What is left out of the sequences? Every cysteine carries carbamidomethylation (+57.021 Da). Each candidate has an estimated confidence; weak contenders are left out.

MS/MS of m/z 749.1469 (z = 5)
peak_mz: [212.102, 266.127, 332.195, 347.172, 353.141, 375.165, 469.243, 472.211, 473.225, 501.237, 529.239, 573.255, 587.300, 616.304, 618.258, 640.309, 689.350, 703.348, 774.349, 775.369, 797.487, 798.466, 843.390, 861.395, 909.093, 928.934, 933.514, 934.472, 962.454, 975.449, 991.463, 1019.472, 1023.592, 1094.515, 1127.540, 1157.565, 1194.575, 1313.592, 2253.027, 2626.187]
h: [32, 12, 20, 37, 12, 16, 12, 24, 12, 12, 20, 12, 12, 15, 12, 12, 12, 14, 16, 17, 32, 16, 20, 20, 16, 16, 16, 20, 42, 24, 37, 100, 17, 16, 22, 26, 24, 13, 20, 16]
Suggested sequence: TSRPSSTGSTGPPGGYPNGEGYYLHM(ox)ESNKFHQGK, 60%
Measured neutral mass: 3740.698 Da
Marked peaks: 212.102: PGG internal, 332.195: y3, 375.165: YPN internal, 469.243: y4, 473.225: b10-NH3(2+), 501.237: b11-H2O(2+), 616.304: b6, 843.390: b9-H2O, 861.395: b9, 962.454: b10, 1019.472: b11, 1157.565: y10-CH4SO, 1313.592: y23(2+), 2253.027: b23-H2O, 2626.187: y23

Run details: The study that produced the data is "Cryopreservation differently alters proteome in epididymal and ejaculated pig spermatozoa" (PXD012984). Sample: Sus scrofa domesticus. The sample: material: spermatozoa. Enzyme: trypsin. Acquisition instrument: TripleTOF 5600.